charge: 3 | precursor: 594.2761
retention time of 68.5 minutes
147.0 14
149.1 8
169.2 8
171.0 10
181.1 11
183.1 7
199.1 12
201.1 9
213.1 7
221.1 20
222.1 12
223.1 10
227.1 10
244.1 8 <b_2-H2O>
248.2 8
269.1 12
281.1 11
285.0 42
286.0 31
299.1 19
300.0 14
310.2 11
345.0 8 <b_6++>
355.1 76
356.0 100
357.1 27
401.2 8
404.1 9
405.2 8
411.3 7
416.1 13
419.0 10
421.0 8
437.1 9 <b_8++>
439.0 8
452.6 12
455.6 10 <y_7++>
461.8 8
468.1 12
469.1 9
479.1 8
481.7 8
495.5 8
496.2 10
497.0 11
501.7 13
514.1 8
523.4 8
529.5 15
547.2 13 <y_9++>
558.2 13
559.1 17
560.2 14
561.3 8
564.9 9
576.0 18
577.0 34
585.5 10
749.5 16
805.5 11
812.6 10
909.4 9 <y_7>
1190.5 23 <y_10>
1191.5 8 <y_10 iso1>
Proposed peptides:
- TC[Carbamidomethyl]PTMPALFSDHTFR | good
Modifications: carbamidomethylation on C2; Chemical formula: C78H117N21O23S2; Calculated mass: 1779.8073 Da; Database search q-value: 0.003; Source protein: Integrator complex subunit 4 (INTS4, Q96HW7); Position in protein: 557-571; Taxon: Homo sapiens; Measured neutral mass: 1779.806 Da; Order not shown by the fragments: T1-M5, A7-L8, F9-R15

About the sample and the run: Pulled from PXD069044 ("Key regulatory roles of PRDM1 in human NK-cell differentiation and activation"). The sample was obtained from Homo sapiens. Sample details: material: primary NK cells; treatment: feeder cell co-culture; time: 28 days. Digestion enzyme: trypsin. Measured on Orbitrap Fusion Lumos (HCD). Fragment tolerance: 0.5 m/z.